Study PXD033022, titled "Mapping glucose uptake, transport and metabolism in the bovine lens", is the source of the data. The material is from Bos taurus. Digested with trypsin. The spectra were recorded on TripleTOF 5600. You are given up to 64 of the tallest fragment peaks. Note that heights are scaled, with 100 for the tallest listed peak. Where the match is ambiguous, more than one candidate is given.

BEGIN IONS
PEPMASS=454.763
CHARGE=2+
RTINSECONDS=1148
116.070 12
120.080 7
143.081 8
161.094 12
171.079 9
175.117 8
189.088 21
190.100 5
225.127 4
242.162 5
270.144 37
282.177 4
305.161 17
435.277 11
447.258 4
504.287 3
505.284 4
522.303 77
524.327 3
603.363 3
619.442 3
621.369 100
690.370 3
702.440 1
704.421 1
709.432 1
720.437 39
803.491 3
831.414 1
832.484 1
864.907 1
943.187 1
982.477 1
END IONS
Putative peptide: STVVSIFR
Confidence in the match: confident, 99%
Formula: C41H69N11O12; Calculated monoisotopic mass: 907.5127 Da; Intensity explained: 87%; Bonds covered: 5 of 7; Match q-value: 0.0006; Species: Bos taurus; Precursor neutral mass: 907.511 Da; Order not shown by the fragments: S1-T2, I6-F7
Assigned peaks: immonium F = 120.08, a2 = 161.09, b2-H2O = 171.08, y1 = 175.12, b2 = 189.09, b3-H2O = 270.14, y2-NH3 = 305.16, y3 = 435.28, internal VSIF = 447.26, y4-H2O = 504.29, y4-NH3 = 505.28, y4 = 522.30, y5-H2O = 603.36, y5 = 621.37, y6-H2O = 702.44, y6 = 720.44, y7-H2O = 803.49